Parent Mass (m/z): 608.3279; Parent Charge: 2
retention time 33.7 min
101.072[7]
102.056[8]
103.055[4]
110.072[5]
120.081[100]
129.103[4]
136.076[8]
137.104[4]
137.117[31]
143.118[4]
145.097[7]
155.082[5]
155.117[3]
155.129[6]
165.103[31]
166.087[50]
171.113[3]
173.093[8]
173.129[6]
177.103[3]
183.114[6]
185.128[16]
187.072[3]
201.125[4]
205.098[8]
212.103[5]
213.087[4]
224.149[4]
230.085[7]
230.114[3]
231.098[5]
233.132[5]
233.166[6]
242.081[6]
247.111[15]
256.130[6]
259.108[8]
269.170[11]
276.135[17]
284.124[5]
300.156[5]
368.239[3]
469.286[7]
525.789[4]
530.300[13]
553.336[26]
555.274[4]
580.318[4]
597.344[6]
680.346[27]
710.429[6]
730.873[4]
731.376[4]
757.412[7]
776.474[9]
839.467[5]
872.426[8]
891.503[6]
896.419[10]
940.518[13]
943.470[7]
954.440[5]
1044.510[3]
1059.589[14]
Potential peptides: {"FQTEIQTVNK[Label:13C(6)15N(2)]": "very high, 99%"}
Mods: a heavy SILAC label on K10
Matched intensity: 37%
Precursor neutral mass: 1214.641 Da
Order not shown by the fragments: F1-Q2
Peak annotations: 155.129: y1 | 269.170: y2 | 368.239: y3 | 469.286: y4 | 597.344: y5 | 710.429: y6 | 839.467: y7 | 940.518: y8 | 276.135: b2 | 137.117: y1-18 | 580.318: y5-17 | 525.789: y9-18(2+) | 259.108: b2-17 | 1044.510: b9-17 | 101.072: Q immonium | 102.056: E immonium | 120.081: F immonium

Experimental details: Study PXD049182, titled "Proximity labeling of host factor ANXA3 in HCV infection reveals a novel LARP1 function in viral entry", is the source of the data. Experimental condition: organism: Homo sapiens; hepatitis C virus; strain: Huh7.5; material: cell lysate streptavidin pull-down; extract: biotinylated proteins, streptavidin enrichment, in-gel trypsin digest. Enzyme used for proteolysis: trypsin. Spectra were acquired by HCD fragmentation; the instrument was Q Exactive.